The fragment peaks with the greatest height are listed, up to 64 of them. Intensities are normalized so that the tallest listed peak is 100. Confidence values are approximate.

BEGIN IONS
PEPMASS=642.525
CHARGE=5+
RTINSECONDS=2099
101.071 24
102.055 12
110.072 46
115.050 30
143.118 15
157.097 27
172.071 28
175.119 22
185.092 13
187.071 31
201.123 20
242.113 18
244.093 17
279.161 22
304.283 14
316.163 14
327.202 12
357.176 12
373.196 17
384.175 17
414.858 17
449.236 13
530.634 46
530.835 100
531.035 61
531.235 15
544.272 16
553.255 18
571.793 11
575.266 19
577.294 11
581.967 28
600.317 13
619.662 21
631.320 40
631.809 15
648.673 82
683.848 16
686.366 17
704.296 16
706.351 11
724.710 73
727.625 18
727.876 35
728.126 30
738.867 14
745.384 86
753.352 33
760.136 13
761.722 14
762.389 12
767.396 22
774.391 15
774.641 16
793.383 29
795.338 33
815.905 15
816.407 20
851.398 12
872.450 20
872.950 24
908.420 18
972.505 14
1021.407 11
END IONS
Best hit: GGGEGGSHGVIQDLSILHQHVQQQPAQHHR at M+1
Confidence: 0.90
Could also be: none found
Elemental formula: C135H211N49O43
Calculated mass: 3206.5830 Da
Intensity explained: 47%
Cleavages seen: 14 of 29
Source protein: Zinc finger protein 281 (ZNF281, Q9Y2X9)
Taxon: Homo sapiens
Observed mass: 3207.589 Da (M+1 peak)
Residues whose order the peaks leave open: E4-V10, H18-Q24, P25-A26
Marked peaks:
101.071	imm(Q)
102.055	imm(E)
110.072	imm(H)
115.050	b2
172.071	b3
175.119	y1
244.093	int(GGE)
357.176	int(IQD)
373.196	y6++
449.236	y3
544.272	y13+++
577.294	y4
581.967	y14+++
619.662	y15+++
648.673	y16+++
686.366	y17+++
724.710	y18+++
738.867	y12-NH3++
745.384	y6
767.396	y19+++
795.338	b10
815.905	y13++
816.407	y13++ M+1
872.450	y14++
872.950	y14++ M+1
908.420	b11
972.505	y16++

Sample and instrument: Sample: Homo sapiens. Recorded for this sample: strain: U2OS; material: cells; extract: SUMO-modified peptides enriched; method: Q Exactive HF, fractionated; fraction: fraction 5. Ion dissociation was performed by HCD.